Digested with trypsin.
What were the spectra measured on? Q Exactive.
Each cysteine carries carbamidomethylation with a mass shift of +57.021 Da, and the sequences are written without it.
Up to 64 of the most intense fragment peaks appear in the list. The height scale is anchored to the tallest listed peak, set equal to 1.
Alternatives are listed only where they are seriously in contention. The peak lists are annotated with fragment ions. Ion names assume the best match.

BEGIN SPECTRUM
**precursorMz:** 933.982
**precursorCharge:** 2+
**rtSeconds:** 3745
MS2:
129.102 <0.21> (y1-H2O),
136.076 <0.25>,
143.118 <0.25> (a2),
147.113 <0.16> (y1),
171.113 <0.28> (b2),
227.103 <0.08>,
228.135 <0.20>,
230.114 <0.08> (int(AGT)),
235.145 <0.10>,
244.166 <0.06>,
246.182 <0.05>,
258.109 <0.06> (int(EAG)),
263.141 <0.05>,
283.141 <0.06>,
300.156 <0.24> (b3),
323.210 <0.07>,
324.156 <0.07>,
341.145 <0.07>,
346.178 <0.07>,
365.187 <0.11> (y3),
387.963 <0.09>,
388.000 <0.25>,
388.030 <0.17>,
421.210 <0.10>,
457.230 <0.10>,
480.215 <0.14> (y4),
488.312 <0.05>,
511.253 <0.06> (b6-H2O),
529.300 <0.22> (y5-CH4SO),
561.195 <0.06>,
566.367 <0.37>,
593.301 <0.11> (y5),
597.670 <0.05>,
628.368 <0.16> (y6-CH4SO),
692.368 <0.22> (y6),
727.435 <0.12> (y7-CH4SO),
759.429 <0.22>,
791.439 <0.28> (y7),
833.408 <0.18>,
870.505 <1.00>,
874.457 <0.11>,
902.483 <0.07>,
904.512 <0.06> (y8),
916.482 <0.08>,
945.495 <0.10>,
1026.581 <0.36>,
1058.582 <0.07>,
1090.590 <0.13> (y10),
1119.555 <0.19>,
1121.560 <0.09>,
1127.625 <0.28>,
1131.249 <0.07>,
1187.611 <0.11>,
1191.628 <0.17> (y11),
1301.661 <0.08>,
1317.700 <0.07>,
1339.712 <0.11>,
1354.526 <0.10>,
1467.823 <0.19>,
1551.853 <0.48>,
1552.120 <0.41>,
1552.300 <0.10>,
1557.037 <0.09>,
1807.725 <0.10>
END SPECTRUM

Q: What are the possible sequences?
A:
#1 AVEAGTFTGEIVVLDM(ox)AK - confident

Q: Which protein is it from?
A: BMP family ABC transporter substrate-binding protein (FUT82_05920, A0AAE6IST1, Treponema phagedenis), residues 303 to 320; it is shared, with other genes numbering 1.